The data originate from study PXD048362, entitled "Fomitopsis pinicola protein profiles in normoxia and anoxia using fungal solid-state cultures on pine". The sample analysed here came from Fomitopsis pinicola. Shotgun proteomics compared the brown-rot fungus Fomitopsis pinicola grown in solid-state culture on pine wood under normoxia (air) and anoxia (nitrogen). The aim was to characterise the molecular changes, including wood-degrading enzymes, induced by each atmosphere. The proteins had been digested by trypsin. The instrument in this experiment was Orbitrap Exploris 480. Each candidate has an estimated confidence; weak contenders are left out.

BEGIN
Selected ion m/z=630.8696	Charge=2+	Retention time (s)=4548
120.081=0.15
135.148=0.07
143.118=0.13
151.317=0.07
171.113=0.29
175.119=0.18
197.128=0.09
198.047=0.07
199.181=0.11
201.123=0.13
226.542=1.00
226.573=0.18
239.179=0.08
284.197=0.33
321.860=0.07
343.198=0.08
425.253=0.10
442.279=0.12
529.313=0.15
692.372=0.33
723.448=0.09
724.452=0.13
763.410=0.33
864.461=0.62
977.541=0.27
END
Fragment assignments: 175.119 (y1+ +R); 442.279 (y4+ +PLG); 529.313 (y5+ +S); 692.372 (y6+ +Y); 763.410 (y7+ +A); 864.461 (y8+ +T); 977.541 (y9+ +I); 171.113 (b2+ +GI); 284.197 (b3+ +L); 425.253 (y4-NH3+); 143.118 (a2+)
Candidate peptides:
- GILITAYSPLGR, probability 50%
- GILLTAYSPLGR, probability 50%